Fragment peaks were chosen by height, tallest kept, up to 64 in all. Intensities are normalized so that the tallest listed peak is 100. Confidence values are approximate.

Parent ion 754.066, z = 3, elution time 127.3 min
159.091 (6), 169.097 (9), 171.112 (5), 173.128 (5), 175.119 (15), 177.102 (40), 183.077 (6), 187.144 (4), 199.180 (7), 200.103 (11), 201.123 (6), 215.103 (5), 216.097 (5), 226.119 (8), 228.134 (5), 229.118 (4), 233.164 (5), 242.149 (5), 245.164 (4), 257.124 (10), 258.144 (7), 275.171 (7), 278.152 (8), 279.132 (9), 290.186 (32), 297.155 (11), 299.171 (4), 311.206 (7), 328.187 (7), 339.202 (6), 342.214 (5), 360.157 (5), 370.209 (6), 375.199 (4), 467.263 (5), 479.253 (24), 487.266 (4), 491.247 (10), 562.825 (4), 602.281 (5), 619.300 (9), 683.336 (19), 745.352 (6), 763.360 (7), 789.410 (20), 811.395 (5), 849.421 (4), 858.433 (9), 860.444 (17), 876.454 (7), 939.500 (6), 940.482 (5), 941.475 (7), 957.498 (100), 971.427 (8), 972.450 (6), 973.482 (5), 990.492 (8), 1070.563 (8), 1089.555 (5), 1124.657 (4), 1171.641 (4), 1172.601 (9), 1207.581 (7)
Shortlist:
1. AQGLYETINVTIPAGIQTDQK | 99%
Mods: none
Chemical formula: C99H162N26O34
Matched intensity: 58%
Residues the ladder does not order: A1-Q2, Y5-T7, T11-I12, G15-I16, T18-D19, Q20-K21
Explained peaks: 169.10 is int PA; 171.11 is int GL; 173.13 is int VT-CO; 183.08 is b2-NH3; 200.10 is b2; 201.12 is int VT; 226.12 is int PAG; 228.13 is int IN; 242.15 is int IQ; 257.12 is b3; 258.14 is y2-NH3; 275.17 is y2; 299.17 is int QGL; 339.20 is int IPAG; 342.21 is a4; 370.21 is b4; 467.26 is int PAGIQ; 479.25 is y9++; 491.25 is y4; 602.28 is y5-NH3; 619.30 is y5; 745.35 is b7-H2O; 763.36 is b7; 789.41 is y7; 858.43 is b8-H2O; 860.44 is y8; 876.45 is b8; 939.50 is y9-H2O; 940.48 is y9-NH3; 957.50 is y9; 990.49 is b9; 1089.56 is b10; 1171.64 is y11; 1172.60 is b11-H2O

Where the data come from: The sample was taken from Mus musculus. Conditions of this sample: genotype: wild type. Digestion: trypsin. Instrument used: Q Exactive Plus. Fragmentation used: HCD.